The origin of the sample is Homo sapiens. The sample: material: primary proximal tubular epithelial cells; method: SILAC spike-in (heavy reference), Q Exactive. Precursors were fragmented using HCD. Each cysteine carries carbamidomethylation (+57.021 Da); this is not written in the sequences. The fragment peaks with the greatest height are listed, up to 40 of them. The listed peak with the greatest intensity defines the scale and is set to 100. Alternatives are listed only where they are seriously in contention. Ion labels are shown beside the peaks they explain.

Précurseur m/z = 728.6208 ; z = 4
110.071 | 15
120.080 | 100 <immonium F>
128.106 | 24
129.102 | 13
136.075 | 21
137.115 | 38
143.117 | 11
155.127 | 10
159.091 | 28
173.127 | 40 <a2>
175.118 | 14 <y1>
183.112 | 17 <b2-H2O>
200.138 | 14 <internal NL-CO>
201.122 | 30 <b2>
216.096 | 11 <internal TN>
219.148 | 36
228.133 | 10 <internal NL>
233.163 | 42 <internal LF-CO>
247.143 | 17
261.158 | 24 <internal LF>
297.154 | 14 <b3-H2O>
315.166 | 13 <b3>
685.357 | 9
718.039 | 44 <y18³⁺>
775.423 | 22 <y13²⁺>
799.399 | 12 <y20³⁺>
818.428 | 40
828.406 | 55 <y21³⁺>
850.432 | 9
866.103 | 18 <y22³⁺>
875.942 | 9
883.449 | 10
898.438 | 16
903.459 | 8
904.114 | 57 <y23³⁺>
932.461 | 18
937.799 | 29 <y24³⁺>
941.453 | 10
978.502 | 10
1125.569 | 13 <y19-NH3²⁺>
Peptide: VTNLSEDTRETDLQELFRPFGSISR at M+1 - highly likely
Mods: none
Chemical formula: C125H200N36O44
Calculated mass: 2909.4519 Da
Intensity explained: 62%
Backbone bonds with an ion: 8 of 24
Protein's organism: Homo sapiens
Measured neutral mass: 2910.454 Da (M+1 peak)
Order taken from the database: E6-D7, T8-D12, L13-S24